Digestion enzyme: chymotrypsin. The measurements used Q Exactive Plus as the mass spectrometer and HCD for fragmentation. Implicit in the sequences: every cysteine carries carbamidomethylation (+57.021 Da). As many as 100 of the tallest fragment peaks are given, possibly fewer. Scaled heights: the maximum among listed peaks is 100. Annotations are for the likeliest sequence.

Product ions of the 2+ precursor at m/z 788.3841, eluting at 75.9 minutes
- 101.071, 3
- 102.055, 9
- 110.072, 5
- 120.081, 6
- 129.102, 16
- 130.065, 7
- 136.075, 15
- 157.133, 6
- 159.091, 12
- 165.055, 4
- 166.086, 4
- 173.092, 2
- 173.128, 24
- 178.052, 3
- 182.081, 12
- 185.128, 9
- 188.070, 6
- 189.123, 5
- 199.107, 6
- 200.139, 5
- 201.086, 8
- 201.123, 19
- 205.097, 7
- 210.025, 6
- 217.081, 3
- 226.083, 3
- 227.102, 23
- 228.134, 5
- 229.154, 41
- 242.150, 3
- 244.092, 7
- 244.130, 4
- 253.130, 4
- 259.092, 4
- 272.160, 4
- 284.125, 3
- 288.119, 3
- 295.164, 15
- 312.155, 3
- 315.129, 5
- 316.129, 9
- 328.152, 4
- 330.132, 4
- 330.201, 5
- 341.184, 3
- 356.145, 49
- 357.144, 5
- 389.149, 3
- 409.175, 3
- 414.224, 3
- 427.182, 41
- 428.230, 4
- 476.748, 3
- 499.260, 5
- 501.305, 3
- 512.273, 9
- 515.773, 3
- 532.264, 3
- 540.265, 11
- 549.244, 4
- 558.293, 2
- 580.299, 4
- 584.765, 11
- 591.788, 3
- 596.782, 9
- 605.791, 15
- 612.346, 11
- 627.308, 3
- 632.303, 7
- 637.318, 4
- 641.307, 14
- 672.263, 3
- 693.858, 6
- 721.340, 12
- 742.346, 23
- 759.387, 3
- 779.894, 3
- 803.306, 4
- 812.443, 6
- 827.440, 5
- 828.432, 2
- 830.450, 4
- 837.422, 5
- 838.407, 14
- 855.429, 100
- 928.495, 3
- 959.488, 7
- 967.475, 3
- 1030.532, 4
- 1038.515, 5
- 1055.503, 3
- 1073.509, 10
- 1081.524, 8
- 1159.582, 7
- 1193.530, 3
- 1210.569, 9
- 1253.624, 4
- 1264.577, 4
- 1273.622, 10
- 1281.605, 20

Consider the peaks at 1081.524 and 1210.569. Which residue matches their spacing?
The spacing comes out at 129.045. That corresponds to glutamate (E), residue mass 129.043.

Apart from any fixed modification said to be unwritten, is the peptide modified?
No, none.

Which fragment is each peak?
101.071 -> a(1)+ | 102.055 -> immonium E | 136.075 -> immonium Y | 182.081 -> y(1)+ | 226.083 -> b(2)-H2O+ | 244.092 -> b(2)+ | 295.164 -> y(2)+ | 330.132 -> internal EEA | 356.145 -> internal PEE | 427.182 -> internal PEEA | 476.748 -> b(8)++ | 499.260 -> b(4)+ | 532.264 -> b(9)-H2O++ | 540.265 -> internal PEEAL | 596.782 -> b(10)-H2O++ | 605.791 -> b(10)++ | 632.303 -> b(11)-H2O++ | 641.307 -> b(11)++ | 721.340 -> y(6)+ | 742.346 -> b(6)+ | 827.440 -> a(7)+ | 837.422 -> b(7)-H2O+ | 838.407 -> b(7)-NH3+ | 855.429 -> b(7)+ | 1081.524 -> b(9)+ | 1210.569 -> b(10)+ | 1264.577 -> b(11)-NH3+ | 1281.605 -> b(11)+

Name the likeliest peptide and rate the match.
1) QDVRNEIPEEALY (99%)